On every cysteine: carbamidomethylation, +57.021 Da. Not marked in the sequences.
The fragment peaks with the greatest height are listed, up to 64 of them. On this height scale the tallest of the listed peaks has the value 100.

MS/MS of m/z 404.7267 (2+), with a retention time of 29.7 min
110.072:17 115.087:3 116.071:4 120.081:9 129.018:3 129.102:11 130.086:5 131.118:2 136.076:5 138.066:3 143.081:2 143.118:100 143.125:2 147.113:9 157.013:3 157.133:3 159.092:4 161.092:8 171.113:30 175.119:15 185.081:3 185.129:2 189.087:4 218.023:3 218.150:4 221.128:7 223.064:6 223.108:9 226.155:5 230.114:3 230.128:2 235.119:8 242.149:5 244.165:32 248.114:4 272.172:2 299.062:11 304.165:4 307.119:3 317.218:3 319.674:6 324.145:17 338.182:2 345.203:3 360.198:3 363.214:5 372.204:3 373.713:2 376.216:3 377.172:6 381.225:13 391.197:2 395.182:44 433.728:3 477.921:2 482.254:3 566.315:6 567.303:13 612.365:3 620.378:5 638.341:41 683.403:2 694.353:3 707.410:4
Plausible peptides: {"GLAWHPK": 0.99}
Mods: none
Calculated mass: 807.4392 Da
Mass error: -0.4 ppm
Bonds covered: 6 of 6
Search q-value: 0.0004
Protein: U4/U6 small nuclear ribonucleoprotein Prp4 (Contains WD40 repeats) (A0A0F7SVI7)
Residues whose order the peaks leave open: none
Assignments: 110.072 (imm H), 129.102 (y1-H2O), 130.086 (y1-NH3), 143.118 (a2), 147.113 (y1), 157.133 (int. LA-CO), 159.092 (imm W), 171.113 (b2), 185.129 (int. LA), 226.155 (y2-H2O), 235.119 (int. HP), 242.149 (b3), 244.165 (y2), 319.674 (y5^2), 324.145 (int. WH), 363.214 (y3-H2O), 376.216 (y6^2), 381.225 (y3), 395.182 (int. AWH), 567.303 (y4), 638.341 (y5)

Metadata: The specimen is from Phaffia rhodozyma. Sample conditions: strain: CBS 6938; genotype: wild type; material: cells; time: 12 h culture; extract: K-ε-GG ubiquitin remnant peptide enrichment. The peptides result from digestion with trypsin. Mass spectrometer: Q Exactive HF-X. Fragmentation method: HCD.